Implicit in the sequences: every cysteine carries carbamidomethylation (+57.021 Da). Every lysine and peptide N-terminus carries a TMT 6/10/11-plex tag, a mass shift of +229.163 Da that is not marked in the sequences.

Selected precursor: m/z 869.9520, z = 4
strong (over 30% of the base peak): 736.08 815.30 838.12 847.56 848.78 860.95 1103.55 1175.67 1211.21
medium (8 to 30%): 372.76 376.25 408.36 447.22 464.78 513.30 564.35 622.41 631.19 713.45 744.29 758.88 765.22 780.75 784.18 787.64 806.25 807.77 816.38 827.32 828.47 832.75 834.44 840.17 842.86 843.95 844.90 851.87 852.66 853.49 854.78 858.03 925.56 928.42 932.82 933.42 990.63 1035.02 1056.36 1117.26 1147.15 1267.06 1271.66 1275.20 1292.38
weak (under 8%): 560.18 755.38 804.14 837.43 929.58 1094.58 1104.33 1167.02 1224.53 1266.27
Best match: MAQALALQAGSPEDGAPPRGSESTPDSLHK
Certainty: high, 99%
Alternative assignments: n/a
Chemical formula: C142[13C]8H244N40[15N]2O50S | Calculated monoisotopic mass: 3475.7771 Da | Precursor mass error: +0.5 ppm | Intensity explained: 45% | Cleavages seen: 15 of 29 | From protein: Liprin-alpha-3 (Ppfia3, P60469) | Species: Mus musculus | Precursor neutral mass: 3475.779 Da | Residues the ladder does not order: M1-Q3, P12-E13, G15-T24, P25-D26, S27-L28
Explained peaks: 376.25 y1, 513.30 y2, 713.45 y4, 925.56 y6, 932.82 y16++, 990.63 y17++, 1103.55 y19++, 736.08 y19+++, 1147.15 y20++, 765.22 y20+++, 1175.67 y21++, 1211.21 y22++, 1275.20 y23++, 560.18 b3, 631.19 b4, 744.29 b5, 815.30 b6, 928.42 b7, 1056.36 b8, 1271.66 b11, 1224.53 y9-H2O, 1094.58 y19-H2O++, 816.38 b6 13C, 929.58 b7 13C

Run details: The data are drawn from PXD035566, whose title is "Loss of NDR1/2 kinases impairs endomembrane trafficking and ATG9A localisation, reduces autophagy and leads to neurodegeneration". Sampled organism(s): Mus musculus. Digestion was done with trypsin. Note that the data were acquired on Orbitrap Eclipse with CID fragmentation. MS2 resolution: low (0.5 m/z tolerance).